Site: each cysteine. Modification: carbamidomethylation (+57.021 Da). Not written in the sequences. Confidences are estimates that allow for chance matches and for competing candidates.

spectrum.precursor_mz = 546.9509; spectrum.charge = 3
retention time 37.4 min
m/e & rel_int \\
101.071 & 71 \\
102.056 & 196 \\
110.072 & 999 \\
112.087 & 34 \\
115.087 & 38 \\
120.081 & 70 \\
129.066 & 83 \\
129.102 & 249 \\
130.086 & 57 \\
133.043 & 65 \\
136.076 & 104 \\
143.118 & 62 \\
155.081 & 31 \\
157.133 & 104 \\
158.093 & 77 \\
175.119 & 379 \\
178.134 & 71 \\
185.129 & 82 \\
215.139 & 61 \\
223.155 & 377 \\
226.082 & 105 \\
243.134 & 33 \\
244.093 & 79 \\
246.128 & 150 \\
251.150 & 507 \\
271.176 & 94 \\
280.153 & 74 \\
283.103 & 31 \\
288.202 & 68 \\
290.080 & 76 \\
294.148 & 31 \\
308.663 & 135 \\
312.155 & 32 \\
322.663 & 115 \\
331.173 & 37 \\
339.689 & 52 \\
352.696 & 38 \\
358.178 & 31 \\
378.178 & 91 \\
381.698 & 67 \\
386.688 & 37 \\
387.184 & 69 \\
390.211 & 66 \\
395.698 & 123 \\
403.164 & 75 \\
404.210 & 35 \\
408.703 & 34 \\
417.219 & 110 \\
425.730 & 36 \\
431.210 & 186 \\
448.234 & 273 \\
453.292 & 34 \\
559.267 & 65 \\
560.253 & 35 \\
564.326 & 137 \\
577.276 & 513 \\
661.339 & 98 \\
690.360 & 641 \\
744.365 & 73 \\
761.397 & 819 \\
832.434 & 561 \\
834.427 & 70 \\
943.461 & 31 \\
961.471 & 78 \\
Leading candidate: HLKGQNEAALECLR, confident
PTMs: only the fixed ones | Monoisotopic mass: 1637.8308 Da | Error: +0.1 ppm | Source protein: Interferon-induced protein with tetratricopeptide repeats 2 (IFIT2, P09913) | Location: 62-75 | Precursor neutral mass: 1637.831 Da | Residues the ladder does not order: H1-L2, K3-Q5
Assignments:
y1	175.119
y2	288.202
y3	448.234
y4	577.276
y5	690.360
y6	761.397
y7	832.434
y8	961.471
b2	251.150
b5	564.326
b6^2	339.689
b7^2	404.210
y1-NH3	158.093
y2-NH3	271.176
y3-NH3	431.210
y4-H2O	559.267
y4-NH3	560.253
y6-NH3	744.365
y8-H2O	943.461
b6-NH3	661.339
b6-NH3^2	331.173
b7-NH3^2	395.698
a2	223.155
internal AL-CO	157.133
internal AL	185.129
internal LE-CO	215.139
internal NE-H2O	226.082
internal LE	243.134
internal NE	244.093
internal EC	290.080
internal LEC	403.164
Imm-Q	101.071
Imm-E	102.056
Imm-H	110.072
Imm-R-NH3	112.087
Imm-C(cam)	133.043

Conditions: The sample is from Homo sapiens. Conditions of this sample: material: peripheral blood mononuclear cells; treatment: inflammatory stimulation; extract: cytoplasmic protein fraction; method: Q Exactive, shotgun LC-MS/MS. Protein cleavage by trypsin. Precursor fragmentation: HCD.